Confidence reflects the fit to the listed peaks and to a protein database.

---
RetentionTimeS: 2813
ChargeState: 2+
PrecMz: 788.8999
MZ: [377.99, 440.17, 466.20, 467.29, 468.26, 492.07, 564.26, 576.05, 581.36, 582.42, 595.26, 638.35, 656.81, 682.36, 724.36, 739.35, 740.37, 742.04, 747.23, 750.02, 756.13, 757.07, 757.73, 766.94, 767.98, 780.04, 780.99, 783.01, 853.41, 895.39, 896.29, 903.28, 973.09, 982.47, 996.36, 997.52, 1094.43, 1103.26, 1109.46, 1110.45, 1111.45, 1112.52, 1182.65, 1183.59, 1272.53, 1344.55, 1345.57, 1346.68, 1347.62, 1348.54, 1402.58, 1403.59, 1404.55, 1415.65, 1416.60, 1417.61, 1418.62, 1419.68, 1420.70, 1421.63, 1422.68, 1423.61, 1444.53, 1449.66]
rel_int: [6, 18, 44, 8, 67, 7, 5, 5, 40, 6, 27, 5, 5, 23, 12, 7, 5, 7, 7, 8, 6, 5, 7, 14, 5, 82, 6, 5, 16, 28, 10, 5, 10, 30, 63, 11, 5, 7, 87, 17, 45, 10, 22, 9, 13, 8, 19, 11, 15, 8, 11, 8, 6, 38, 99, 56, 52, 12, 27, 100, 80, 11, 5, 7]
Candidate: (tmtpro)-YLTGNEEAYGR
Est. probability: 0.99
Modifications: a TMTpro tag on the N-terminus
Calculated monoisotopic mass: 1575.7854 Da
Precursor error: -0.1 ppm
Bond coverage: 10 of 10
Protein's organism: Homo sapiens
Residues the ladder does not order: none
Ions assigned: 1109.46 is y10; 780.04 is precursor-H2O(2+); 468.26 is b1; 996.36 is y9; 1111.45 is b7; 466.20 is y4; 581.36 is b2; 982.47 is b6; 895.39 is y8; 595.26 is y5; 682.36 is b3; 1182.65 is b8; 1345.57 is b9; 440.17 is a1; 1110.45 is y10 isotope; 853.41 is b5; 724.36 is y6; 1346.68 is b9 isotope; 1402.58 is b10; 997.52 is y9 isotope; 896.29 is y8 isotope; 1112.52 is b7 isotope; 1183.59 is b8 isotope; 1403.59 is b10 isotope; 467.29 is y4 isotope; 739.35 is b4; 582.42 is b2 isotope; 564.26 is b2-NH3; 1094.43 is b7-NH3

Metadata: The sample was taken from Homo sapiens. Conditions of this sample: strain: neuroblastoma cell line expressing inducible ALK-BirA*; material: cells; extract: streptavidin pull-down of biotinylated proteins. The enzyme used for digestion was trypsin. Fragmentation by CID; spectra measured on Orbitrap Fusion Lumos. Fragment tolerance: 0.5 m/z.